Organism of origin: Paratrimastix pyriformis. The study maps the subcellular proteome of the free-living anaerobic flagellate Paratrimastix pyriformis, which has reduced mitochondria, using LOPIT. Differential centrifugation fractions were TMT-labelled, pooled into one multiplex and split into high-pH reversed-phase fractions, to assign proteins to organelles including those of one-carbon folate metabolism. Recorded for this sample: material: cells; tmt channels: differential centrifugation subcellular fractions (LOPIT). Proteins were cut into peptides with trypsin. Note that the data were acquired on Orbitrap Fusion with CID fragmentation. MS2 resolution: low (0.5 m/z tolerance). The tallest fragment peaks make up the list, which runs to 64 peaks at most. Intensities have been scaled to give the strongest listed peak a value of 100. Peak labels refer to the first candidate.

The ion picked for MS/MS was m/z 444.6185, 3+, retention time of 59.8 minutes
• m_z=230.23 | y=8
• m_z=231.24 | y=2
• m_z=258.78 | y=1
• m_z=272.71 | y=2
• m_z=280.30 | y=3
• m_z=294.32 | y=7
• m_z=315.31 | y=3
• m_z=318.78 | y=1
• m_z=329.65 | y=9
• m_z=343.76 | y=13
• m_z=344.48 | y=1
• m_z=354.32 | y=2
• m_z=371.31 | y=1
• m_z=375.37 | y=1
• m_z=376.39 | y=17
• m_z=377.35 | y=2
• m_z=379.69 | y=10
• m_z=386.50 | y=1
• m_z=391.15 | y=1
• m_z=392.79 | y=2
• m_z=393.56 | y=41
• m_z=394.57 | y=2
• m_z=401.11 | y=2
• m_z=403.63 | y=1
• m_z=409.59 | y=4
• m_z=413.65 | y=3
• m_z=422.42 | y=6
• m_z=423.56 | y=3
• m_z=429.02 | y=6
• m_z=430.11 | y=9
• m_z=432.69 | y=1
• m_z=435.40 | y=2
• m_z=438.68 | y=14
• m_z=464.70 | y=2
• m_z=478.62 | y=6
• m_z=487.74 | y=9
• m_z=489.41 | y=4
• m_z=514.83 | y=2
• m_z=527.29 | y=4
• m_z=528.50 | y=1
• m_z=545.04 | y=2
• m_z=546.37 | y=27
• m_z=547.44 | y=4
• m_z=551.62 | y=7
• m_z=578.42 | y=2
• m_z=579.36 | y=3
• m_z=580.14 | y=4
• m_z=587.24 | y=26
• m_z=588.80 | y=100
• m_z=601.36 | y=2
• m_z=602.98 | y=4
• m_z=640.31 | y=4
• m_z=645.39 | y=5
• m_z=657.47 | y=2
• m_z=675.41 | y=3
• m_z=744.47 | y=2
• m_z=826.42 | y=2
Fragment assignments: 376.39 = y1 +K[TMT6plex]; 489.41 = y2 +L; 546.37 = y3 +G; 675.41 = y4 +E; 657.47 = b4; 393.56 = b5++ +E; 422.42 = b6++ +G; 438.68 = precursor-H2O+++; 377.35 = y1 13C; 547.44 = y3 13C
Putative IDs:
1. [TMT6plex]-RGTLEGLK[TMT6plex], 99%
Modified residues: a TMT 6/10/11-plex tag on the N-terminus and a TMT 6/10/11-plex tag on K8
Elemental formula: C53[13C]8H108N14[15N]2O16
Precursor error: -0.1 ppm
Bonds covered: 4 of 7
Taxon: Paratrimastix pyriformis
Neutral mass: 1330.834 Da
Residues whose order the peaks leave open: R1-L4